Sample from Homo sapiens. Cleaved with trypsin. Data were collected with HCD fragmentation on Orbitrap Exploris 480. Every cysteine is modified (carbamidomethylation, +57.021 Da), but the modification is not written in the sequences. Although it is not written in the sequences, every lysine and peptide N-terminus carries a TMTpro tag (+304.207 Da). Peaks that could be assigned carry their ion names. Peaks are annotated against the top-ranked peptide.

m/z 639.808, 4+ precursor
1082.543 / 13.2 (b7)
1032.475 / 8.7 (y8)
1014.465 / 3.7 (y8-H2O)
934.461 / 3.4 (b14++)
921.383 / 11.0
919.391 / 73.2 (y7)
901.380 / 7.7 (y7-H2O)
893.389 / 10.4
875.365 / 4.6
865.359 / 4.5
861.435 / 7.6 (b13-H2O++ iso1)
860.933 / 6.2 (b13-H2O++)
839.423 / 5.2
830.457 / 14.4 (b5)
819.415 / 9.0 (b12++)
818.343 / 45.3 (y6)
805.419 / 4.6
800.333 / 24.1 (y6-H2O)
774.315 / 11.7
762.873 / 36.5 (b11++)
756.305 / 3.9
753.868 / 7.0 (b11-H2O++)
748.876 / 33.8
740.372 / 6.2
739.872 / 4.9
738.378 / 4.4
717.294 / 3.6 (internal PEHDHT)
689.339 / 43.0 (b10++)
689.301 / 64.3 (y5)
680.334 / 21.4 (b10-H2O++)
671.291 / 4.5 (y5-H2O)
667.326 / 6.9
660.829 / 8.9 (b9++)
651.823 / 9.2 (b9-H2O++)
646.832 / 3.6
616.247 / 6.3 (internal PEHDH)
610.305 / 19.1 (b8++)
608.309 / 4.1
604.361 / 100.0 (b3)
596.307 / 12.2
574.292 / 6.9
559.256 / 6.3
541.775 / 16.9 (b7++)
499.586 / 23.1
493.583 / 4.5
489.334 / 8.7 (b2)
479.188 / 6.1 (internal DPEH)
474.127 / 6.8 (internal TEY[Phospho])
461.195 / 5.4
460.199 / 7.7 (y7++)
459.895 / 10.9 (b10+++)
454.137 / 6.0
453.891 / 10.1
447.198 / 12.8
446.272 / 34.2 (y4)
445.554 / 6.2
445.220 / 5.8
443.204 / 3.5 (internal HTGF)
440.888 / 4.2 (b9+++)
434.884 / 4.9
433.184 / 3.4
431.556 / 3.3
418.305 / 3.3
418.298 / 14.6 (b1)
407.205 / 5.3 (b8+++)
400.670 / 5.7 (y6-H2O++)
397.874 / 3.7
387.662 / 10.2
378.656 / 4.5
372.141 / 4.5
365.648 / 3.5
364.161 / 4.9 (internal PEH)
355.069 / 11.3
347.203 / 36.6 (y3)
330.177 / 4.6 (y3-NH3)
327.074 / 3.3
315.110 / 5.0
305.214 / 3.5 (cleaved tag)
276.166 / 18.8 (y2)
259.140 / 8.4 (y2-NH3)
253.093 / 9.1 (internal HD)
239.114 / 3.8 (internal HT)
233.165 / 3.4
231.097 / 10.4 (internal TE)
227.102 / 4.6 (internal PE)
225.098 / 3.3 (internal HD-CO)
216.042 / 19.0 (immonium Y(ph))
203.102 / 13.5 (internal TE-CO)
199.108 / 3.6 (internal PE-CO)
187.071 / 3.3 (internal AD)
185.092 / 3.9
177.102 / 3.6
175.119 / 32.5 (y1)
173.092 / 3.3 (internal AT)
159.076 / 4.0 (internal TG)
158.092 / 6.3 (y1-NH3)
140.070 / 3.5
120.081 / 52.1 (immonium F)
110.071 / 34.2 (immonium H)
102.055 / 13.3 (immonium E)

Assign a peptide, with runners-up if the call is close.
IADPEHDHTGFLTEY[Phospho]VATR (prob. 99%)

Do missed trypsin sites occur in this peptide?
The peptide contains none.

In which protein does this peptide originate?
Mitogen-activated protein kinase 3 (MAPK3, P27361), residues 190 to 208.